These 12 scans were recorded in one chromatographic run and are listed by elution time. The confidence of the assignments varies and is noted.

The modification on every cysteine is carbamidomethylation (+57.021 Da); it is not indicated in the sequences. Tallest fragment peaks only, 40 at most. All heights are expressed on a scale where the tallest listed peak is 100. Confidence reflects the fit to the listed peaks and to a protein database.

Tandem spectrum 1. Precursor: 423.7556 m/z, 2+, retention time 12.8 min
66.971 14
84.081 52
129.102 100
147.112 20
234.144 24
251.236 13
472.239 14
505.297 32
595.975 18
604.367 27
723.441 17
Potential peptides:
1. GGKVTGLSK - 90%
Modified residues: none
Share of listed intensity explained: 77%
Explained peaks:
y1-H2O+	129.10
Imm-K-NH3	84.08
y5+	505.30
y6+	604.37
y2+	234.14
y1+	147.11

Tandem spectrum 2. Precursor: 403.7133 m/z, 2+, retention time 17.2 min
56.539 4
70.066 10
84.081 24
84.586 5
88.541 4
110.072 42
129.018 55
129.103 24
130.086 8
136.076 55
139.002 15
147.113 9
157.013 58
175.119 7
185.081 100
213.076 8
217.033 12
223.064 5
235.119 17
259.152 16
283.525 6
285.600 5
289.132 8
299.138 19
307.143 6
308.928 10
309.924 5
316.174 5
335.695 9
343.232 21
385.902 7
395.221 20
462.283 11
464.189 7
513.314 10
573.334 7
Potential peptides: not identified

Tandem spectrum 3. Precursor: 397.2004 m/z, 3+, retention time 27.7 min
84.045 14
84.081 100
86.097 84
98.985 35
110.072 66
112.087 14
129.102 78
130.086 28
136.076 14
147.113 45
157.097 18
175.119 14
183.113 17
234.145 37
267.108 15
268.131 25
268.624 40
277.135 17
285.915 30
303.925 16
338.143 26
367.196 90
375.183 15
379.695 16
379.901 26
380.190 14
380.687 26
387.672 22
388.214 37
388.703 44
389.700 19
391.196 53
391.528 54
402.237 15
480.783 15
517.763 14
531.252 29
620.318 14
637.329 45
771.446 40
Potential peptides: no peptide assigned

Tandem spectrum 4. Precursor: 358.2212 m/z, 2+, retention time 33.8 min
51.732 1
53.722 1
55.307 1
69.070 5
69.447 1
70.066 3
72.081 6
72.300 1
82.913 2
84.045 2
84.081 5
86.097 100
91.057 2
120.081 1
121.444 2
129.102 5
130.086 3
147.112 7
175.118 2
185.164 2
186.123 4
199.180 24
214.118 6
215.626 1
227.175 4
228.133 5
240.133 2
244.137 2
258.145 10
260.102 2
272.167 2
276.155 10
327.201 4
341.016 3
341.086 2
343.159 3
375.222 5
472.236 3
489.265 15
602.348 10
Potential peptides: unassigned

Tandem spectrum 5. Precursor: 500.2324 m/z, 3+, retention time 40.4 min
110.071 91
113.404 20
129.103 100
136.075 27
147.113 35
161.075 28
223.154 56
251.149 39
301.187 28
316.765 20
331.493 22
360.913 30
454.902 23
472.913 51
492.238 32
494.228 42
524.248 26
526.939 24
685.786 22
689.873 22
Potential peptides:
1. KCQLSKM[Oxidation]DETDK - 50%
2. something unlisted - 50%
Explained peaks:
y1-H2O+	129.10
p-H2O+++	494.23
y1+	147.11
y4+	492.24
y11++	685.79

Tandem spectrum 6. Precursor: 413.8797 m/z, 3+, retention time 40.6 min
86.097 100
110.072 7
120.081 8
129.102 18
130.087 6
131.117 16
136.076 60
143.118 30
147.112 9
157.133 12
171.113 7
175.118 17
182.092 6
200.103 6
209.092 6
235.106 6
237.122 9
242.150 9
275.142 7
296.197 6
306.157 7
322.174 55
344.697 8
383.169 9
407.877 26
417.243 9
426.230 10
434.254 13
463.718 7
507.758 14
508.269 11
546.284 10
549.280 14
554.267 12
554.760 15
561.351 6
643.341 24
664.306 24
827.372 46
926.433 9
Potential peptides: unidentified

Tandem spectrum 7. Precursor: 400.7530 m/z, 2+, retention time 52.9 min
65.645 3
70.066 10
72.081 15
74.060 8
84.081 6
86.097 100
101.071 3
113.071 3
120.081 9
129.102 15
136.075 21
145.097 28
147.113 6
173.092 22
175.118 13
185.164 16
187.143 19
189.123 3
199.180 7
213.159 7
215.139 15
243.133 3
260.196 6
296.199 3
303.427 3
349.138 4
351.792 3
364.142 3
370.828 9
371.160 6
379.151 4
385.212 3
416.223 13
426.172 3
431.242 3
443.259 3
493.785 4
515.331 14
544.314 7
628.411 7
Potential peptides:
1. TALLINR - 35%
2. something unlisted - 65%
Explained peaks:
Imm-L/I	86.10
a2+	145.10
b2+	173.09
y4+	515.33
y1+	175.12
a1+	74.06
y5+	628.41
y3-NH3+	385.21

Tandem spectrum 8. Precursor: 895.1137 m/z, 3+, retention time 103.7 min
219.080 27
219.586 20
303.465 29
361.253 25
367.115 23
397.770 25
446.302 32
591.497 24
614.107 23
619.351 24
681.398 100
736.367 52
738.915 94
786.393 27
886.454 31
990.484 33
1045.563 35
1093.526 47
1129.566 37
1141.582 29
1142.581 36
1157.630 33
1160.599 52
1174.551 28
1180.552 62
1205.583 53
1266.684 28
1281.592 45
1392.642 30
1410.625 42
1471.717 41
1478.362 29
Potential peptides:
1. NEQKDLYVLGIETSCDETAASIVK - 90%
Modified residues: only the fixed ones
Share of listed intensity explained: 31%
Explained peaks:
y11+	1180.55
b10+	1160.60
y10+	1093.53
y12+	1281.59
y13+	1410.63
b10-H2O+	1142.58
b8+	990.48
y4+	446.30
y13-H2O+	1392.64

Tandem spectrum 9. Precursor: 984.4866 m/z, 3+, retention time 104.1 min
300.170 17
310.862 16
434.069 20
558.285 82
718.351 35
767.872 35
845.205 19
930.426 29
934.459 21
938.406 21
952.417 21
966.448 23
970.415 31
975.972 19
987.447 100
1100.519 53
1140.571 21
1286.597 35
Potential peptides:
1. AISYATGVSKDQMTVLWLGNNGSPQDAK - 60%
2. something unlisted - 40%
Explained peaks:
y10+	987.45
y5+	558.29
y11+	1100.52
b14-H2O++	718.35
b15-H2O++	767.87
y12+	1286.60
y10-NH3+	970.42
y9+	930.43
internal LW	300.17

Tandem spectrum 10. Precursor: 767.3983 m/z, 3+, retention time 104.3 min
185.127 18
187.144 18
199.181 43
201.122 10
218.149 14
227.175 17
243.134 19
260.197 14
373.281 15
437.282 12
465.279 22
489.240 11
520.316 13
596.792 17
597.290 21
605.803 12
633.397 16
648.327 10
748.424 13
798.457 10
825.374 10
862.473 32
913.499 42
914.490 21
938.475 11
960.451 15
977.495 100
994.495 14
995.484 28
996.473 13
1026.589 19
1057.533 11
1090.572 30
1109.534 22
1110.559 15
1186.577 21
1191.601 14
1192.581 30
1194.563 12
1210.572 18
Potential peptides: none found
Some peaks fit a peptide that may have been co-isolated: IITHPNFNGNTLDNDIM[Oxidation]LIK/3 at m/z 767.07, with b2+ 227.18, y2+ 260.20, y3+ 373.28, b4+ 465.28, y4+ 520.32, y5+ 633.40, y6+ 748.42, y7+ 862.47, y8+ 977.50

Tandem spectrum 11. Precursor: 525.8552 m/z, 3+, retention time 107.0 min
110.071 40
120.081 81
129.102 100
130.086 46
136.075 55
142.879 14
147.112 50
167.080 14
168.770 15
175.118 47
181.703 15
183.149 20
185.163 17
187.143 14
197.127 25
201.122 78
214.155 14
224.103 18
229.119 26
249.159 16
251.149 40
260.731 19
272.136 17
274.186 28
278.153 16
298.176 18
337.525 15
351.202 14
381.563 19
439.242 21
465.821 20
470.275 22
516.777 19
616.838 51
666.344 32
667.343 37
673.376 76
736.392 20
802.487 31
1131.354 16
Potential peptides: not identified

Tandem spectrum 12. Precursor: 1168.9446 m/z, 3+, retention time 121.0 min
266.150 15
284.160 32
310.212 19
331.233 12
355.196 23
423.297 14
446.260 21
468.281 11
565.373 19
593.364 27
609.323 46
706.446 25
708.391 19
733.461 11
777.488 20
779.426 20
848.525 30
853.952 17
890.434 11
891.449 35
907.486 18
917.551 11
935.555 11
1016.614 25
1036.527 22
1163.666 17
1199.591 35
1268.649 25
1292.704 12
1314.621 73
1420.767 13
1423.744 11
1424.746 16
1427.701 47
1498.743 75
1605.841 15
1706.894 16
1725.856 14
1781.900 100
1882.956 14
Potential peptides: unassigned

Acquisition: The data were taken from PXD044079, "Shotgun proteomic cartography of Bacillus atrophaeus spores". The sample comes from Bacillus atrophaeus ATCC 9372. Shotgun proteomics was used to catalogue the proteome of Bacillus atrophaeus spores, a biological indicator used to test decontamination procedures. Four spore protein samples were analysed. Experimental condition: strain: ATCC 9372; material: spores; extract: SDS-PAGE single band, trypsin digest. Digestion of the proteins employed trypsin. The spectra were recorded on Q Exactive HF.